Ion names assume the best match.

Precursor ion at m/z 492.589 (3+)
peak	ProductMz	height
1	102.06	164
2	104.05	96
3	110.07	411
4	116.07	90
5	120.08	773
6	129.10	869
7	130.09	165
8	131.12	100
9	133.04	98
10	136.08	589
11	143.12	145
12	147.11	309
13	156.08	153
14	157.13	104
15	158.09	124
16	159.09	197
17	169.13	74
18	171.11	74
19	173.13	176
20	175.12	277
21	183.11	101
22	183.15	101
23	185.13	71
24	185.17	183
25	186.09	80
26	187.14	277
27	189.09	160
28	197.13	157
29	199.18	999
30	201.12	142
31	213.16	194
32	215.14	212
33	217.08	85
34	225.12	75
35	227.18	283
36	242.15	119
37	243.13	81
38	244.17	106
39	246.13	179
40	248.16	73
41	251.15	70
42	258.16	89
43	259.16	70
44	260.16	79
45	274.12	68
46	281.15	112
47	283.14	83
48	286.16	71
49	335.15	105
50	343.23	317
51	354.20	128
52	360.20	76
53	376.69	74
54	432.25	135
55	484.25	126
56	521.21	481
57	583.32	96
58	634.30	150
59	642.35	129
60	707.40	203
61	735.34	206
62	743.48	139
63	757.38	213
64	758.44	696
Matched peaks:
y4	521.21
y1	175.12
y6	735.34
Imm-E	102.06
y5	634.30
b6	642.35
y1-NH3	158.09
y2	335.15
Imm-C(cam)	133.04
Sequences that fit: {"VKEGDIVTIGEC(cam)R": "90%"}
Monoisotopic mass: 1474.7450 Da
Intensity explained: 14%
Cleavages seen: 6 of 12
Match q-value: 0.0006
Protein match: Ribosomal protein S11 (GL50803_0014827, A8BVU0)
Position in protein: 115-127
Residues whose order the peaks leave open: V1-I6, G10-E11

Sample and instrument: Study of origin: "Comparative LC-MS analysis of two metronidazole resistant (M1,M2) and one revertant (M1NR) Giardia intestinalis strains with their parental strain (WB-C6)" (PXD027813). Organism(s): Giardia lamblia ATCC 50803. Recorded for this sample: material: trophozoite cells; medium: TYI-S-33; strain: WB-C6; genotype: parental, metronidazole sensitive. Proteolysis: trypsin. Spectra were recorded on Q Exactive Plus using HCD fragmentation.